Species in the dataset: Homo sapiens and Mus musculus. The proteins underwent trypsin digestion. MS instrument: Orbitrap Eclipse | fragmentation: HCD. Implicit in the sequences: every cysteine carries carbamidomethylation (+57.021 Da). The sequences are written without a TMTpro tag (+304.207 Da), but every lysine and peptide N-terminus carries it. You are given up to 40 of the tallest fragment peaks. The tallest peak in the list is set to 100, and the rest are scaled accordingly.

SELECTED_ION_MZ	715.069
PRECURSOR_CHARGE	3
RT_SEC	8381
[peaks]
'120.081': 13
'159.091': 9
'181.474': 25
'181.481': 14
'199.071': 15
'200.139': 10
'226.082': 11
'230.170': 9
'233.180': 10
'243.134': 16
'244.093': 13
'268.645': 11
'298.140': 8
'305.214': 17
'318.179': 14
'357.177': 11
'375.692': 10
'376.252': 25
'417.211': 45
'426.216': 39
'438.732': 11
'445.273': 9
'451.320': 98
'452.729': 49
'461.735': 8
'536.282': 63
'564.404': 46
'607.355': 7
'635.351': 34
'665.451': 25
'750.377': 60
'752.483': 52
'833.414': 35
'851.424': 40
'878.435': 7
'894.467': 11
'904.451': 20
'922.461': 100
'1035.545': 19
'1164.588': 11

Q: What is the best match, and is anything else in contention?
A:
1. ACVDTALENLSTLK	99%

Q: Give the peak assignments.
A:
922.461 → b6
451.320 → y1
536.282 → b2
750.377 → b4
752.483 → y4
564.404 → y2
851.424 → b5
833.414 → b5-H2O
635.351 → b3
665.451 → y3
376.252 → b1
904.451 → b6-H2O
1035.545 → b7
305.214 → cleaved tag
243.134 → internal-LE
244.093 → internal-EN
1164.588 → b8
894.467 → a6
357.177 → internal-LEN
226.082 → internal-EN-H2O
607.355 → a3

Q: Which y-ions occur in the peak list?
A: y1, y2, y3 and y4.

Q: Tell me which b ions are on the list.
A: b1, b2, b3, b4, b5, b6, b7 and b8.

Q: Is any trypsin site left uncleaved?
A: The peptide contains none.